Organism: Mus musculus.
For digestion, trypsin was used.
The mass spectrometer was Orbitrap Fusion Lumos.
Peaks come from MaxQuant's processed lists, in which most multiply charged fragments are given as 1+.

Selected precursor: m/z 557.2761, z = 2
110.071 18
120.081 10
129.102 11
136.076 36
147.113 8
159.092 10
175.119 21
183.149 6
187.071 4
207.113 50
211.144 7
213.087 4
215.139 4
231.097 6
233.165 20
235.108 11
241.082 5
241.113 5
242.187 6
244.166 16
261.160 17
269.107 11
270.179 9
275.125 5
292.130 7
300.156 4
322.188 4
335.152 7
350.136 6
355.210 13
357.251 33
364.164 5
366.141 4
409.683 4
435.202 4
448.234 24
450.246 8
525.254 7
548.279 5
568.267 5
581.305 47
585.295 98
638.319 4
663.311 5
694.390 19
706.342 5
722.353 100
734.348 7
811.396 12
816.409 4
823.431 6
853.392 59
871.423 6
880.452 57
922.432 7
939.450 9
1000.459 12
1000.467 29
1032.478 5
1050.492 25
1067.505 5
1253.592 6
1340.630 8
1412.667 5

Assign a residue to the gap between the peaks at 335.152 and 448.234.
The gap amounts to 113.082; the matching residue is leucine or isoleucine (L/I) at residue mass 113.084.

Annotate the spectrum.
175.119  y1 +R
335.152  y2 +C(cam)
448.234  y3 +L
585.295  y4 +H
722.353  y5 +H
853.392  y6 +M
1000.459  y7 +F
261.160  b2 +IF
568.267  y4-NH3
233.165  a2
241.113  int. MH-CO
269.107  int. MH
275.125  int. HH
110.071  Imm-H
120.081  Imm-F

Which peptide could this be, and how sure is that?
IFMHHLC(cam)R
Estimated probability: 99%

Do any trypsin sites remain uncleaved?
No missed sites.

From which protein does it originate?
Myb-binding protein 1A (Mybbp1a, Q7TPV4), residues 878 to 885.

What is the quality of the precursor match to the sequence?
Calculated m/z: 557.2759; error: +0.4 ppm.

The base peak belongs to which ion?
The signal at m/z 722.353 is annotated y5: the last 5 residues (HHLCR), charge 1+.